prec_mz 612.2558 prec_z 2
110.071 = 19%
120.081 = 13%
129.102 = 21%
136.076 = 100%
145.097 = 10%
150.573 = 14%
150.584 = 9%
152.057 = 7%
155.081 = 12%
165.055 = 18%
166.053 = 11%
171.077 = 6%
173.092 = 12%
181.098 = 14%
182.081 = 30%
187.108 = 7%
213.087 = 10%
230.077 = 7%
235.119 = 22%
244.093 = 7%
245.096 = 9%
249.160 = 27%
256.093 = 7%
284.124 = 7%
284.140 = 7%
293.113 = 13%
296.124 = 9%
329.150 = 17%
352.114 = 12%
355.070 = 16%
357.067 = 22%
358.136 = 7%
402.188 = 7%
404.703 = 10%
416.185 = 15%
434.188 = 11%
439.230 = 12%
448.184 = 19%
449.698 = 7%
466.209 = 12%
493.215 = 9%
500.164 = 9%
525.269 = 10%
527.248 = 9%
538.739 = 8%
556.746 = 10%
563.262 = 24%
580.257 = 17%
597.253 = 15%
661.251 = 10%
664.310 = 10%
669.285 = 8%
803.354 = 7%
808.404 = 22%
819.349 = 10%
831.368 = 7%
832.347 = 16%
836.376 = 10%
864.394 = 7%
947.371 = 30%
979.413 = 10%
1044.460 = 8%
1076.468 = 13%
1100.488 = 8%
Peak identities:
136.076 → imm(Y)
563.262 → y4
110.071 → imm(H)
448.184 → b8^2
329.150 → y2
580.257 → prec-CH4SO^2
597.253 → b6-CH4SO
181.098 → b2-CH4SO
120.081 → imm(F)
1076.468 → y9
466.209 → y3
664.310 → y5
661.251 → b6
979.413 → y8
245.096 → b2
296.124 → b3-CH4SO
538.739 → y9^2
864.394 → y7
831.368 → b8-CH4SO
Possible sequences:
#1 M[Oxidation]PDEATPHYF (firm)
PTMs: oxidation on M1
Chemical formula: C55H74N12O18S
Calculated monoisotopic mass: 1222.4965 Da
Precursor error: +0.5 ppm
Bonds covered: 7 of 9
Measured neutral mass: 1222.497 Da
Stretches of unproven order: E4-A5, Y9-F10
Probably co-isolated: YLDYDDTRY (2+, m/z 612.26): y1 182.081, y3 439.230, y5 669.285, y6 832.347, y7 947.371

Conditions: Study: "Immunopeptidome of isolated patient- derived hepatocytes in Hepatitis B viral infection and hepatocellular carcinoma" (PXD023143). The biological material was derived from Homo sapiens. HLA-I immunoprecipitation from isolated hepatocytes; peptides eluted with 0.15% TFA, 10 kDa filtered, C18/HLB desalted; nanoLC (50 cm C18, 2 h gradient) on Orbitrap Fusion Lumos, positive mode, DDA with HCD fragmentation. Sample details: extract: HLA-I bound peptides (immunoprecipitation). Which protease was used? None; the peptides were measured undigested. MS/MS on Orbitrap Fusion Lumos, fragmentation by HCD.